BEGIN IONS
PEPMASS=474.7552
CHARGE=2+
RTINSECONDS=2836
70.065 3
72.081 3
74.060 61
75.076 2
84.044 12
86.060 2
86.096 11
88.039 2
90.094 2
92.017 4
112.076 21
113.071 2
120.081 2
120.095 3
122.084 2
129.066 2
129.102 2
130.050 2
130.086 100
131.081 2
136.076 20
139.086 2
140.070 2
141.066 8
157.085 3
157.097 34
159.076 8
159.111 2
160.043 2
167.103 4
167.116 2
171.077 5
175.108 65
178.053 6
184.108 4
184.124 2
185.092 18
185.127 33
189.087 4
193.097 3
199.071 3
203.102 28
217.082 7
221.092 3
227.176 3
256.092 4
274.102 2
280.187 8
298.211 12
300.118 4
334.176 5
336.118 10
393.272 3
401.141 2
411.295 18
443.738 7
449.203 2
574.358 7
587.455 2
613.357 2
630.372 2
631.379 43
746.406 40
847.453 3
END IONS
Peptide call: TTDGYLLR[Label:13C(6)15N(4)]
Assignment confidence: 0.99
PTMs: a heavy SILAC label on R8 | Formula: C35[13C]6H67N7[15N]4O14 | Calculated mass: 947.4952 Da | Precursor error: +0.7 ppm | Intensity explained: 60% | Cleavages seen: 7 of 7 | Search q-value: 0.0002 | Species: Homo sapiens | Observed mass: 947.496 Da | Order not shown by the fragments: none
Assigned peaks:
175.108,a2+
74.060,a1+
631.379,y5+
746.406,y6+
185.127,y1+
203.102,b2+
136.076,immonium Y
411.295,y3+
185.092,b2-H2O+
298.211,y2+
86.096,immonium L/I
336.118,int. DGY
574.358,y4+
217.082,int. TD
334.176,int. GYL
256.092,int. TDG-H2O
189.087,int. TD-CO
300.118,b3-H2O+
193.097,int. GY-CO
847.453,y7+
227.176,int. LL
221.092,int. GY
199.071,int. TD-H2O
274.102,int. TDG
167.116,y1-H2O+
449.203,int. DGYL
88.039,immonium D

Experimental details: The sample analysed here came from Homo sapiens. SILAC labelling (light naive, heavy SBP-eIF4A1); streptavidin pulldown from lysates; pulldowns pooled; LC-MS/MS on Q Exactive. Experimental condition: strain: HEK293; material: cells; extract: streptavidin pulldown; silac mix: light naive cells vs heavy SBP-tagged eIF4A1-expressing cells. Digestion protease: trypsin. Measured on Q Exactive.